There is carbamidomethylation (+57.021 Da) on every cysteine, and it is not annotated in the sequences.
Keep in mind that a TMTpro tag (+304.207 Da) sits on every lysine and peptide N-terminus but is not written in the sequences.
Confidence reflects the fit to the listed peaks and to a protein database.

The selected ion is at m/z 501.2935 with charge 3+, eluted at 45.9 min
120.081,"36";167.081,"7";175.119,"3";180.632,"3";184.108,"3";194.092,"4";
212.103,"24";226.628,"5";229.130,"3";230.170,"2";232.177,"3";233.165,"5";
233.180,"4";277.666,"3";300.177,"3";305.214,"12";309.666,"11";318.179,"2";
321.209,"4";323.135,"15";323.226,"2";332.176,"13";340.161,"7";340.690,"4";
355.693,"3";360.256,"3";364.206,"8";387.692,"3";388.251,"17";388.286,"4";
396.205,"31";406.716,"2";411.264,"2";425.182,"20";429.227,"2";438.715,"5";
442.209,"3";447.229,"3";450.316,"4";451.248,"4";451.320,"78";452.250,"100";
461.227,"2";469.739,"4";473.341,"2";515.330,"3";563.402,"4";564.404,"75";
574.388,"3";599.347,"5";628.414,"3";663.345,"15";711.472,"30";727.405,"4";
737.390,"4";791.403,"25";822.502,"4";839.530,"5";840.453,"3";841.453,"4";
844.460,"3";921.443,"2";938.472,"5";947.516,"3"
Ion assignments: 451.320 [y1] | 564.404 [y2] | 711.472 [y3] | 839.530 [y4] | 452.250 [b1] | 663.345 [b3] | 791.403 [b4] | 938.472 [b5] | 822.502 [y4-17] | 599.347 [b3-64] | 727.405 [b4-64] | 921.443 [b5-17] | 184.108 [internal-PN-28] | 212.103 [internal-PN] | 340.161 [internal-PNQ] | 120.081 [imm F] | 305.214 [whole tag]
Peptide call: M(ox)PNQFLK
Posterior probability: 99%
Molecular formula: C56[13C]14H114N12[15N]4O17S
Explained intensity: 64%
Bonds covered: 5 of 6
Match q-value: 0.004
Protein match: Ryanodine receptor 2 (Ryr2, E9Q401)
Protein positions: 1600-1606
Observed mass: 1500.859 Da
Residues whose order the peaks leave open: P2-N3

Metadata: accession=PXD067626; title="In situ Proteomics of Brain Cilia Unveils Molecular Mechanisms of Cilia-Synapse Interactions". This one is from Mus musculus. Proximity biotinylation with an Arl13b-TurboID knock-in mouse was used to map the proteome of primary cilia in brain and compare it with kidney cilia. Streptavidin-enriched biotinylated proteins from TurboID and control tissues were quantified by multiplexed TMTpro proteomics after high-pH fractionation. Sample conditions: extract: streptavidin-enriched biotinylated proteins; fraction: fraction 11. Digestion protease: trypsin. Precursor fragmentation: HCD.